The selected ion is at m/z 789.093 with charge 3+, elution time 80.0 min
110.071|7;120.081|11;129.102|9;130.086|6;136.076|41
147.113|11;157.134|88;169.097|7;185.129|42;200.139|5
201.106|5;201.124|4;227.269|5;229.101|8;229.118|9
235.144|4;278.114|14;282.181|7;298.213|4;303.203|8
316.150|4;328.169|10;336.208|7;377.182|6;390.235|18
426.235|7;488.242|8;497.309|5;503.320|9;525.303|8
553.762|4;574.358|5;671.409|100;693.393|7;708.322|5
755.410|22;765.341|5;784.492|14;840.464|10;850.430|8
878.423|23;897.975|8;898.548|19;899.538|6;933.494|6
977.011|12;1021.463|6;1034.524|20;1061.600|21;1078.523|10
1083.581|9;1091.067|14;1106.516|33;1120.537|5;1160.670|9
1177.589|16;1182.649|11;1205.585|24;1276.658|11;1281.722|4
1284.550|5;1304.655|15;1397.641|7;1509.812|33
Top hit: AIIDSADGLPMVVYNIPALSGVK plus a sodium ion in place of a proton (+21.982 Da), site not determined [probable, 90%]
Observed mass: 2364.257 Da
Marked peaks:
| m/z | ion |
|---|---|
| 129.10 | y1-H2O |
| 130.09 | y1-NH3 |
| 136.08 | Y immonium |
| 147.11 | y1 |
| 157.13 | a2 |
| 169.10 | PA internal |
| 185.13 | b2 |
| 201.11 | PM-CO internal |
| 201.12 | LS internal |
| 229.10 | PM internal |
| 229.12 | ID internal |
| 278.11 | YN internal |
| 282.18 | IPA internal |
| 298.21 | b3 |
| 303.20 | y3 |
| 316.15 | IDS internal |
| 328.17 | PMV internal |
| 336.21 | y7²⁺ |
| 377.18 | VYN internal |
| 390.24 | y4 |
| 426.24 | PALSG internal |
| 503.32 | y5 |
| 525.30 | PALSGV internal |
| 574.36 | y6 |
| 671.41 | y7 |
| 708.32 | b7 |
| 765.34 | b8 |
| 784.49 | y8 |
| 850.43 | a9 |
| 878.42 | b9 |
| 897.98 | y17²⁺ |
| 933.49 | y18²⁺ |
| 977.01 | y19²⁺ |
| 1034.52 | y20²⁺ |
| 1061.60 | y10 |
| 1078.52 | a11 |
| 1091.07 | y21²⁺ |
| 1106.52 | b11 |
| 1160.67 | y11 |
| 1177.59 | a12 |
| 1205.59 | b12 |
| 1276.66 | a13 |
| 1304.66 | b13 |

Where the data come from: enzyme=trypsin. Fragmentation used: HCD.